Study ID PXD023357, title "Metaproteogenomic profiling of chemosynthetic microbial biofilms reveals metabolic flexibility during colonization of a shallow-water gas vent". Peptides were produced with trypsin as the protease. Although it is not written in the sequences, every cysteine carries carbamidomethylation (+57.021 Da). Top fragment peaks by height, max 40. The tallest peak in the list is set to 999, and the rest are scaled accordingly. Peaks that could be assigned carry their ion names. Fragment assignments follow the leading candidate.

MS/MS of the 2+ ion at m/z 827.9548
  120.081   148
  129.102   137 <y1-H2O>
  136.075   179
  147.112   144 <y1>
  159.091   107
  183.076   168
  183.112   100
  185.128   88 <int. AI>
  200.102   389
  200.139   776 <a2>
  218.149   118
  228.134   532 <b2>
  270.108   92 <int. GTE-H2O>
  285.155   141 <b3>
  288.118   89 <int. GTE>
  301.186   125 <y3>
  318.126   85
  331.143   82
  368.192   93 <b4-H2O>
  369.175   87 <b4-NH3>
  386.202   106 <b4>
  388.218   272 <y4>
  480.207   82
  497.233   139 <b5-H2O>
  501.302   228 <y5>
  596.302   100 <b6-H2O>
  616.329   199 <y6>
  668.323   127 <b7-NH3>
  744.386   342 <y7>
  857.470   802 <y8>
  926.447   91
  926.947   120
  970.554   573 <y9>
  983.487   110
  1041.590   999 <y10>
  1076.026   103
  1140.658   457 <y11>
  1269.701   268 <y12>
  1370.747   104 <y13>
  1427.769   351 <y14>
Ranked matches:
#1 NLGTEVAILQDISGPK, firm
Theoretical neutral mass: 1653.8938 Da
Precursor error: +0.8 ppm
Matched intensity: 80%
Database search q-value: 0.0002
Order not fixed by the main ion series: N1-L2, G14-P15